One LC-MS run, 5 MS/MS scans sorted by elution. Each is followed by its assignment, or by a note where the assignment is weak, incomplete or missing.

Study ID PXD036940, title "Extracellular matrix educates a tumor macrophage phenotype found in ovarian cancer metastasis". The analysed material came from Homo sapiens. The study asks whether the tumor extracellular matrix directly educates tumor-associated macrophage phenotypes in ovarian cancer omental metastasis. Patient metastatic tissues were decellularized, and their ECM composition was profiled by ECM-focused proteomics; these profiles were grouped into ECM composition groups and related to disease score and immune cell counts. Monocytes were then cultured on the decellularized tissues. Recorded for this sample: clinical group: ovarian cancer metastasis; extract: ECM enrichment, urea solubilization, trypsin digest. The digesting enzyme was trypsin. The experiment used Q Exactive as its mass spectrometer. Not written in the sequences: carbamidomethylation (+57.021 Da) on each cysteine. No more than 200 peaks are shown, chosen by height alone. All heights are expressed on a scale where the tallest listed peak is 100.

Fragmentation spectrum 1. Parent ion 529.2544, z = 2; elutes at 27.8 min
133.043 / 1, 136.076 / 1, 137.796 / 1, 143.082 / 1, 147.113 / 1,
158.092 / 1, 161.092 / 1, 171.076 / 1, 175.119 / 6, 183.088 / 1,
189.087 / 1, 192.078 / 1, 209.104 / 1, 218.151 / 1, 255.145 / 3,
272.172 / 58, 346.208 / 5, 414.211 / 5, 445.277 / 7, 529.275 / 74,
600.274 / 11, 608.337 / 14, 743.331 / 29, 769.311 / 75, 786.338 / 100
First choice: (+43.01)-RVDADADPR
Confidence: moderate, 70%
Lower-ranked matches: anything else [very low, 30%]
Annotated peaks:
- 158.092: y1-NH3
- 175.119: y1
- 255.145: y2-NH3
- 272.172: y2
- 414.211: b3
- 600.274: b5
- 769.311: b7-NH3
- 786.338: b7

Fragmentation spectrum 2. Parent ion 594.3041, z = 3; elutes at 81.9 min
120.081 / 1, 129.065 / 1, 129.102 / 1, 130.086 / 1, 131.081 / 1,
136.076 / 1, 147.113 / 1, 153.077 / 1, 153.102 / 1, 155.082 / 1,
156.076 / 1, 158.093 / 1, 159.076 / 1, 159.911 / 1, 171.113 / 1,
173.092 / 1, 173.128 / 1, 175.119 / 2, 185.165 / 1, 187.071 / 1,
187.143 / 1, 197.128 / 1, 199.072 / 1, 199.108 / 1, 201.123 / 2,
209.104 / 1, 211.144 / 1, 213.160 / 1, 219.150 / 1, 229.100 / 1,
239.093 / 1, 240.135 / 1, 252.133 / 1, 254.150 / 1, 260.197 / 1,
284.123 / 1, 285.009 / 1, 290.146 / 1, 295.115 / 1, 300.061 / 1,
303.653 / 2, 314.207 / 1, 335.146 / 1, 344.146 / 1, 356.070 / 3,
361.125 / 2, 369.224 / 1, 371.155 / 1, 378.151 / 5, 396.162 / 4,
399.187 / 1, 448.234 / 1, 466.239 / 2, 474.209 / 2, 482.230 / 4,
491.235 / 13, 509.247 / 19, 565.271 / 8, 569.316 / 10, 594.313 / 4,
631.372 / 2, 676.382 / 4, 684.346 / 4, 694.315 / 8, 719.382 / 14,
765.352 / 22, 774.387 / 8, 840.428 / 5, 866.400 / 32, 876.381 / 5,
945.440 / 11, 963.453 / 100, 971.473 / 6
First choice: (+43.01)-HGGTIPIVPTAEFQDR
Confidence: high, 85%
Lower-ranked matches: anything else [very low, 15%]
Molecular formula: C78H121N23O25
Cleavages seen: 12 of 15
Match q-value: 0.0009
Annotated peaks:
- 120.081: imm F
- 131.081: int(GT-CO)
- 153.077: a1
- 155.082: int(TA-H2O)
- 158.093: y1-NH3
- 159.076: int(GT)
- 171.113: int(PT-CO)
- 173.092: int(TA)
- 175.119: y1
- 185.165: int(IV-CO)
- 197.128: int(VP)
- 199.108: int(PT)
- 211.144: int(IP)
- 213.160: int(IV)
- 290.146: y2
- 295.115: b3
- 303.653: b6²⁺
- 378.151: b4-H2O
- 396.162: b4
- 399.187: int(PTAE)
- 482.230: y8²⁺
- 491.235: b5-H2O
- 509.247: b5
- 565.271: y4
- 694.315: y5
- 719.382: b7
- 765.352: y6
- 866.400: y7
- 945.440: y8-H2O
- 963.453: y8

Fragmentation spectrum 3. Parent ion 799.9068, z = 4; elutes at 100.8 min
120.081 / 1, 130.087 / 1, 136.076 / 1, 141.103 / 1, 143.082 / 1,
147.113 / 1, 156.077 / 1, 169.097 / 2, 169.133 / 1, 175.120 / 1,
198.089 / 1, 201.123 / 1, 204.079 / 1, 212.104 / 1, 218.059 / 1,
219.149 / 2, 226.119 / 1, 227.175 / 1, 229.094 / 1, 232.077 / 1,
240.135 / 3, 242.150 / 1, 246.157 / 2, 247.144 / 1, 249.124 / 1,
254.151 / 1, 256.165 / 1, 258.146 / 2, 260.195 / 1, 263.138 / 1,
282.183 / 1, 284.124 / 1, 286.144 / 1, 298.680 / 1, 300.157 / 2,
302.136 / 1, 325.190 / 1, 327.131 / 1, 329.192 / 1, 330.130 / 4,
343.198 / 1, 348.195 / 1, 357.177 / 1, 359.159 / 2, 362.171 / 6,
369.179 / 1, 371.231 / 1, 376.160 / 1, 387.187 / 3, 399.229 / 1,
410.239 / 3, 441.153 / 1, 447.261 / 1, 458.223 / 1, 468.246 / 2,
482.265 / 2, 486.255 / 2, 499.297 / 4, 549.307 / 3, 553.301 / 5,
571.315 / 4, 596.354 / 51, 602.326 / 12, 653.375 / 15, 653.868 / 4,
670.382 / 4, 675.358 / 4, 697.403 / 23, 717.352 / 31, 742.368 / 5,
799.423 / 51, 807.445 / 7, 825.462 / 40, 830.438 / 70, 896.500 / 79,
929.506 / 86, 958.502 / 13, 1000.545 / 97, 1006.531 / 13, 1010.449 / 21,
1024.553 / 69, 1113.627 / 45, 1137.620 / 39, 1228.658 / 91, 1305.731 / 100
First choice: VFDLQQNLGSVN(+0.98)VSTGCAPALQAQTPGLGPR
Confidence: moderate, 80%
Lower-ranked matches: anything else [very low, 20%]
Annotated peaks:
- 120.081: imm F
- 141.103: int(AP-CO)
- 169.097: int(AP)
- 175.120: y1
- 204.079: int(CA-CO)
- 218.059: int(GC)
- 219.149: a2
- 232.077: int(CA)
- 240.135: int(APA)
- 242.150: int(LQ)
- 247.144: b2
- 258.146: int(LGS)
- 282.183: int(PAL)
- 284.124: int(SVN(+0.98)-H2O)
- 298.680: y6²⁺
- 302.136: int(SVN(+0.98))
- 325.190: int(PGLG)
- 329.192: y3
- 357.177: int(DLQ)
- 359.159: int(GSVN(+0.98))
- 362.171: b3
- 410.239: int(PALQ)
- 482.265: y5-NH3
- 499.297: y5
- 596.354: y6
- 653.375: y13²⁺
- 697.403: y7
- 807.445: y8-H2O
- 825.462: y8
- 896.500: y9
- 958.502: b8
- 1006.531: y10-H2O
- 1024.553: y10
- 1137.620: y11
- 1305.731: y13

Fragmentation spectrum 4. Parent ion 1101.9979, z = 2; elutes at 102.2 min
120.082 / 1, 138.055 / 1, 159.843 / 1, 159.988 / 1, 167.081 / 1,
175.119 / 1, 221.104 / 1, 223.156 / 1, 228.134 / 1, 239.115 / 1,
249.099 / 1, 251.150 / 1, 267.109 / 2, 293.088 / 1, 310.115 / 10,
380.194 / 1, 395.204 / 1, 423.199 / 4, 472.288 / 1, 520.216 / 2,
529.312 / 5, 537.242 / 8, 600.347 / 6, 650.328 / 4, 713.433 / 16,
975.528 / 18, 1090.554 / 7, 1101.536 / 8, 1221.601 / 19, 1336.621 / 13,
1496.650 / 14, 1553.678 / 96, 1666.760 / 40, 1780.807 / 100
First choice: (+43.01)-EHINLGCDMDFDIAGPSIR
Confidence: high, 85%
Lower-ranked matches: anything else [very low, 15%]
Molecular formula: C92H143N27O32S2
Cleavages seen: 14 of 18
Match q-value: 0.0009
Annotated peaks:
- 120.082: imm F
- 175.119: y1
- 223.156: int(HI-CO)
- 228.134: int(IN)
- 251.150: int(HI)
- 310.115: b2
- 395.204: a3
- 423.199: b3
- 472.288: y4
- 520.216: b4-NH3
- 529.312: y5
- 537.242: b4
- 600.347: y6
- 650.328: b5
- 713.433: y7
- 975.528: y9
- 1090.554: y10
- 1221.601: y11
- 1336.621: y12
- 1496.650: y13
- 1553.678: y14
- 1666.760: y15
- 1780.807: y16

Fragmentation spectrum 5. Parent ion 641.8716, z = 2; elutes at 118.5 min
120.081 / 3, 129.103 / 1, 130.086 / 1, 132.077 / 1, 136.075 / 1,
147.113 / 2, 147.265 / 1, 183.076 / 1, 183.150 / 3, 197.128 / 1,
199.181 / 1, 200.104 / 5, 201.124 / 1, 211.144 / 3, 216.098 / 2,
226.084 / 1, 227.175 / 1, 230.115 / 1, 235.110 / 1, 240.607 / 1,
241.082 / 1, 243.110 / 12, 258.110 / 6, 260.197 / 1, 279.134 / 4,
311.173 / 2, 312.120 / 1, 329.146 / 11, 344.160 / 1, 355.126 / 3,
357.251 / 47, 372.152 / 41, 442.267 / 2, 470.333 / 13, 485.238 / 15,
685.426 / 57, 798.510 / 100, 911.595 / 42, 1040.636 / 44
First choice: (+43.01)-AQEILSQLPIK
Confidence: high, 90%
Lower-ranked matches: n/a
Molecular formula: C57H99N15O18
Cleavages seen: 8 of 10
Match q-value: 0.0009
Annotated peaks:
- 129.103: y1-H2O
- 130.086: y1-NH3
- 147.113: y1
- 183.150: int(LP-CO)
- 199.181: int(IL-CO)
- 201.124: int(LS)
- 211.144: int(LP)
- 216.098: int(SQ)
- 226.084: b2-NH3
- 227.175: int(IL)
- 230.115: int(QE-CO)
- 243.110: b2
- 258.110: int(QE)
- 260.197: y2
- 344.160: a3
- 355.126: b3-NH3
- 357.251: y3
- 372.152: b3
- 442.267: int(ILSQ)
- 470.333: y4
- 485.238: b4
- 685.426: y6
- 798.510: y7
- 911.595: y8
- 1040.636: y9